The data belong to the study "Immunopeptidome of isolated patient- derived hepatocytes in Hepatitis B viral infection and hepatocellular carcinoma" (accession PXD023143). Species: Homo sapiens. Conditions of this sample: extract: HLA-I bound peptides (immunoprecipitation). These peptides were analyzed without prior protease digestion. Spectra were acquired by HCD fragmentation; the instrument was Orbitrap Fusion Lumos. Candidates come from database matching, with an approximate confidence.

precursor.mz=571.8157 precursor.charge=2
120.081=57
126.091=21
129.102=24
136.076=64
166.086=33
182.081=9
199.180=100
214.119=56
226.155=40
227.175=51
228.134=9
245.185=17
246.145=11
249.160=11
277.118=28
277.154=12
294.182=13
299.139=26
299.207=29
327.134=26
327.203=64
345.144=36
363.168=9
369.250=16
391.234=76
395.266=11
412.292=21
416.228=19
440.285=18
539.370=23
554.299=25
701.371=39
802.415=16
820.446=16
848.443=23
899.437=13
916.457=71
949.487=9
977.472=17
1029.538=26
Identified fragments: 166.09: y1 +F | 294.18: y2 +K | 391.23: y3 +P | 554.30: y4 +Y | 701.37: y5 +F | 802.42: y6 +T | 916.46: y7 +N | 1029.54: y8 +L | 227.18: b2 +IL | 277.15: y2-17 | 899.44: y7-17 | 199.18: a2 | 226.16: internal-PK | 228.13: internal-LN | 363.17: internal-NTF | 120.08: imm F | 136.08: imm Y
Peptide: ILNTFYPKF
P(correct): 99%
Other contenders: none in contention
Modified residues: none
Monoisotopic mass: 1141.6172 Da
Precursor error: -0.3 ppm
Bonds covered: 8 of 8
Protein match: Lipopolysaccharide-binding protein (LBP, P18428)
Protein positions: 432-440
Neutral mass: 1141.617 Da
Order taken from the database: none